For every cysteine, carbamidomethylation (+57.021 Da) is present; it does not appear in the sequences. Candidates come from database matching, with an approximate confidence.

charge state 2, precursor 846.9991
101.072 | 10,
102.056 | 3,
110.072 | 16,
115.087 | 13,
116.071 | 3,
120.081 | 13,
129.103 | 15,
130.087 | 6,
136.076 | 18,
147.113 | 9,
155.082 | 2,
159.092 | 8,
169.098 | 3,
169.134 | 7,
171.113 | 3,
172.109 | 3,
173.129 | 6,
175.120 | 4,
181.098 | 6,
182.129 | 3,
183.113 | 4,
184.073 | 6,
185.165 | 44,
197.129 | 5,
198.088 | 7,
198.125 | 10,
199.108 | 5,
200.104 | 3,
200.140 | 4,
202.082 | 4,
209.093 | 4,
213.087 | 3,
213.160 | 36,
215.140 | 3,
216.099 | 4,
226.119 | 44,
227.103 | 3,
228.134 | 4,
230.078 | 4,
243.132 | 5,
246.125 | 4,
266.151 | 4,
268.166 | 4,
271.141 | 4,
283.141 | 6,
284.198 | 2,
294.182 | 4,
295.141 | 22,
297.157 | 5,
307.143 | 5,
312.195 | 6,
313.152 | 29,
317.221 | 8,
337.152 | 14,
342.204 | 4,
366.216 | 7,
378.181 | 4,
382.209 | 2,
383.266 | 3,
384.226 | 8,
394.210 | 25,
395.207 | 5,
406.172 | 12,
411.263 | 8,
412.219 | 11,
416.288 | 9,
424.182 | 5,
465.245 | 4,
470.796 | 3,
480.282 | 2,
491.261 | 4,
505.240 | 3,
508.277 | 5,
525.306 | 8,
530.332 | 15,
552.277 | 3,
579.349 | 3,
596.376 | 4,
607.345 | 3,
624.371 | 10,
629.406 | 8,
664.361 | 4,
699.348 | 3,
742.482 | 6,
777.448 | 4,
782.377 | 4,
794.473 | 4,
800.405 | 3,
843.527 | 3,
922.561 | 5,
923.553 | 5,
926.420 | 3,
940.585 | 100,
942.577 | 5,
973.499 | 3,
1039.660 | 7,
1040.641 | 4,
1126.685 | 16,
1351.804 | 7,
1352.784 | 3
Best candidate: VLEPQSVPTLVNVGLK [99%]
Modified residues: none
Formula: C77H133N19O23
Calculated monoisotopic mass: 1691.9822 Da
Share of listed intensity explained: 51%
Bond coverage: 12 of 15
From protein: Thiamine thiazole synthase (NCU06110, Q1K6I4)
Residues: 5-20
Taxon: Neurospora crassa
Precursor neutral mass: 1691.984 Da
Peptide ends: one end was not made by the enzyme
Matched peaks: immonium Q 101.072; immonium E 102.056; y1-H2O 129.103; y1-NH3 130.087; y1 147.113; a2 185.165; b2 213.160; internal NVG 271.141; internal PTL-H2O 294.182; internal PQS-H2O 295.141; internal PTL 312.195; internal PQS 313.152; y3 317.221; b3 342.204; internal NVGL 384.226; internal VPTL 411.263; internal PQSV 412.219; y4 416.288; y9^2 470.796; internal PTLVN 525.306; y5 530.332; internal PTLVNV 624.371; y6 629.406; y7 742.482; y8 843.527; y9-NH3 923.553; y9 940.585; y10 1039.660; y11 1126.685; y13 1351.804

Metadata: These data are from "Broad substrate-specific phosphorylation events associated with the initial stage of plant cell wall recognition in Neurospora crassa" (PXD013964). The sample derives from Neurospora crassa. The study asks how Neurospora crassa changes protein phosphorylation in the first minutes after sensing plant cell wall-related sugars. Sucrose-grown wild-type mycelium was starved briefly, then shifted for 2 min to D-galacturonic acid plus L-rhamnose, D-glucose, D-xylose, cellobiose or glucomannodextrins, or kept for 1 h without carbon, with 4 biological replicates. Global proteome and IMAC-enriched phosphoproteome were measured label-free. Recorded for this sample: strain: FGSC 2489; genotype: wild type; medium: Vogel's salts, pre-grown on 2% sucrose; treatment: cellobiose; dose: 0.5%; time: 2 minute. Enzyme: trypsin. Instrument | Q Exactive.